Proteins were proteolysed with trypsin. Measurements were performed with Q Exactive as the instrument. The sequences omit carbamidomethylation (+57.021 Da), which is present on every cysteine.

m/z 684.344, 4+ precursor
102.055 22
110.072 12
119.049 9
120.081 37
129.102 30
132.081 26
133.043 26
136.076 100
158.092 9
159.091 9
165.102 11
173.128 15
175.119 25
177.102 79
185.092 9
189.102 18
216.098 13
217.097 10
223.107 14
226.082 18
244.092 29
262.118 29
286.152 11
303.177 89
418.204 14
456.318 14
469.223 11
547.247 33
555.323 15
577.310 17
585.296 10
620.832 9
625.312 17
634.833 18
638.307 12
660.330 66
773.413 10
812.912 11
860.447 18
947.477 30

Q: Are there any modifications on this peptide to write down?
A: No, none.

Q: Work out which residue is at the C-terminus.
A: That is arginine (R).

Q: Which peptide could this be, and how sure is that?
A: KQAQVKENENVINEYSSILEDQR (99%)

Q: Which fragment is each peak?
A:
136.076 immonium Y
303.177 y2
660.330 y5
120.081 b2-18^2
547.247 y4
947.477 y8
244.092 internal EN
175.119 y1
102.055 immonium E
634.833 b11^2
860.447 y7
226.082 internal EN-18
555.323 b5
418.204 y3
216.098 internal EN-28
812.912 b14^2
286.152 y2-17
585.296 b10^2
773.413 y6
158.092 y1-17

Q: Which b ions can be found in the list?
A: b5, b10, b11 and b14.

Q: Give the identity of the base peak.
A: The ion immonium Y gives the peak at m/z 136.076; it corresponds to the immonium ion of tyrosine.